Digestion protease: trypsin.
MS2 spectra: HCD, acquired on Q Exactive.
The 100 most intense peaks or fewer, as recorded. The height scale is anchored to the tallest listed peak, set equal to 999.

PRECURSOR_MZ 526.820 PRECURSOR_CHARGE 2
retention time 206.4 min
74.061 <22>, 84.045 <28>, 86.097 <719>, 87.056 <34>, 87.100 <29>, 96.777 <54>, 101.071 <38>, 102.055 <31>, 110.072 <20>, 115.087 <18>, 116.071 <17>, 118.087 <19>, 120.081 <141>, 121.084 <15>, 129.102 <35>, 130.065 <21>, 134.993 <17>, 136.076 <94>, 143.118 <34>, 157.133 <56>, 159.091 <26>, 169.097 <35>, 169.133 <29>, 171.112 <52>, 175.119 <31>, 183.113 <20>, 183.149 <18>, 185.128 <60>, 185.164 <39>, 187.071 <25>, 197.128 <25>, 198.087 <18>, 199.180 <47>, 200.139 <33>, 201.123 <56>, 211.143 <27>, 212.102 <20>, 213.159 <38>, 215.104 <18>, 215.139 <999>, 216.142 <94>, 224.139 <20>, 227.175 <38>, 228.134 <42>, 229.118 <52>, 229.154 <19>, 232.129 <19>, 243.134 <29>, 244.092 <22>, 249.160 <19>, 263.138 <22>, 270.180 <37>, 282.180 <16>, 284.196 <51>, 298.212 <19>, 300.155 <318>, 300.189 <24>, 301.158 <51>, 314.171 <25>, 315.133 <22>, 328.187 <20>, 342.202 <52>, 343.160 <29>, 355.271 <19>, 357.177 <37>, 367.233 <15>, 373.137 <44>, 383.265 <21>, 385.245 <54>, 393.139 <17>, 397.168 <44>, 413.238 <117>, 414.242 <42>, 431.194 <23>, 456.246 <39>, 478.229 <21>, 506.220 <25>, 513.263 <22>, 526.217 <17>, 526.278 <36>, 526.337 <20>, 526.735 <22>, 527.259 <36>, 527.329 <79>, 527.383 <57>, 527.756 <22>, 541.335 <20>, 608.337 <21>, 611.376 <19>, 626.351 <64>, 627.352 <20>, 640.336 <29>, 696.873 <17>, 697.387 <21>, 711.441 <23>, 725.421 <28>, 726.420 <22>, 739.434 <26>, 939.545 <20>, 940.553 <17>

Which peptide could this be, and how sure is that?
IGLVQDLVPV [0.99]

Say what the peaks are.
y1: 118.087
y2: 215.139
y9: 939.545
b2: 171.112
b3: 284.196
b4: 383.265
b6: 626.351
b7: 739.434
y2-H2O: 197.128
b6-H2O: 608.337
a2: 143.118
a4: 355.271
a7: 711.441
int LV-CO: 185.164
int VQ-CO: 200.139
int DL-CO: 201.123
int LV: 213.159
int VQ: 228.134
int DL: 229.118
int QD: 244.092
int GLV: 270.180
int DLV: 328.187
int VQD: 343.160
int QDL: 357.177
int LVQD: 456.246
immonium Q-NH3: 84.045
immonium L/I: 86.097
immonium Q: 101.071
immonium L/I isotope: 87.100
y2 isotope: 216.142
b6 isotope: 627.352
y9 isotope: 940.553

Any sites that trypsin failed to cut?
None present.